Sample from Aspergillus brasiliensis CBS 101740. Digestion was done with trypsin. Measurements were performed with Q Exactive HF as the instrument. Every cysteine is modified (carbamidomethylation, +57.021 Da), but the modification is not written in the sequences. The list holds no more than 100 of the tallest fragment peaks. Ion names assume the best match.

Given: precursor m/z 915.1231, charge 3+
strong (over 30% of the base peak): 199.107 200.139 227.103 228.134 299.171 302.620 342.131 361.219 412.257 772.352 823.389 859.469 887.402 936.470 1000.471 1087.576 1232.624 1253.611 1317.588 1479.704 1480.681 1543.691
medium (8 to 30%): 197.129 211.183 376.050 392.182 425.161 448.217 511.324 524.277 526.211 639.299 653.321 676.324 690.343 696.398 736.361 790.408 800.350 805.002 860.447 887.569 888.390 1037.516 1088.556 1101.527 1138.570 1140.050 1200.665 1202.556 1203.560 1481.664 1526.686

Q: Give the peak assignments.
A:
361.219	y_3 +SVR
524.277	y_4 +Y
653.321	y_5 +E
800.350	y_6 +M(+15.99)
887.402	y_7 +S
1000.471	y_8 +L
1101.527	y_9 +T
1202.556	y_10 +T
1317.588	y_11 +D
1543.691	y_13 +PE
772.352	y_13^2
228.134	b_2 +NL
299.171	b_3 +A
412.257	b_4 +L
511.324	b_5 +V
696.398	b_7 +GQ
859.469	b_8 +Y
1087.576	b_10 +VE
1200.665	b_11 +I
736.361	y_6-CH4SO
823.389	y_7-CH4SO
936.470	y_8-CH4SO
1138.570	y_10-CH4SO
1526.686	y_13-NH3
200.139	a_2
199.107	int PE-CO
227.103	int PE
342.131	int PED
392.182	int YVE
448.217	int VGQY
1203.560	y_10 iso1

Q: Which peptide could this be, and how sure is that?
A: {"NLALVGQYVEIPEDTTLSM(+15.99)EYSVR": 0.99}

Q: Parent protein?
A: Oleate hydratase (ASPBRDRAFT_133809, A0A1L9U9A2), residues 481 to 504.

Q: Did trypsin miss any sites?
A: No, none.

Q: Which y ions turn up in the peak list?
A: y3, y4, y5, y6, y7, y8, y9, y10, y11 and y13.

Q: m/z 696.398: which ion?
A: The peak at m/z 696.398 is b_7: the first 7 residues (NLALVGQ), charge 1+.